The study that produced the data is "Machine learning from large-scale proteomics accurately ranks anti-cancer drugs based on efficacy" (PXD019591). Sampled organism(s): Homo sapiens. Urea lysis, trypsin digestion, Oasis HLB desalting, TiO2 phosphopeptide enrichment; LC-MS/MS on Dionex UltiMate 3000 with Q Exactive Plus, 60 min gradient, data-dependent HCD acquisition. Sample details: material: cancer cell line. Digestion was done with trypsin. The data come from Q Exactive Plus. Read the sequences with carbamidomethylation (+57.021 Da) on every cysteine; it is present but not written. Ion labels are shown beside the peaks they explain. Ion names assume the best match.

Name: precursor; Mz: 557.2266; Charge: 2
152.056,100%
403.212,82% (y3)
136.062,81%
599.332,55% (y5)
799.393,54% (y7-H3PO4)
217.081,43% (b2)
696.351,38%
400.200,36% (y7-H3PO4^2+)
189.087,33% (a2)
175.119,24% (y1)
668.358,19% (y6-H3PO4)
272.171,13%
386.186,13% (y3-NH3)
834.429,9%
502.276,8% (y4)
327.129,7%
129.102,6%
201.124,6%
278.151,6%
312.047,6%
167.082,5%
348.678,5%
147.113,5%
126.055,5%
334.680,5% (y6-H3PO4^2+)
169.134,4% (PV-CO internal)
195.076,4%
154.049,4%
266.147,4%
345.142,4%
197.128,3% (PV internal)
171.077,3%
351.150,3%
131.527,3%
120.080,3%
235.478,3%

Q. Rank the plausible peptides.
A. {"SEMS(+79.97)PVPMR": "99%"}

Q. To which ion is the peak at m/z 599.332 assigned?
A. That's y5 at m/z 599.332, in other words the last 5 residues (PVPMR), charge 1+.

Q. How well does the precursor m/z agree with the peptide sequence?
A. The error is -0.8 ppm relative to the theoretical m/z of 557.2271.

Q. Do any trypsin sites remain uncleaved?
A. Zero.

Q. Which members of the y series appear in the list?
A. y1, y3, y4 and y5.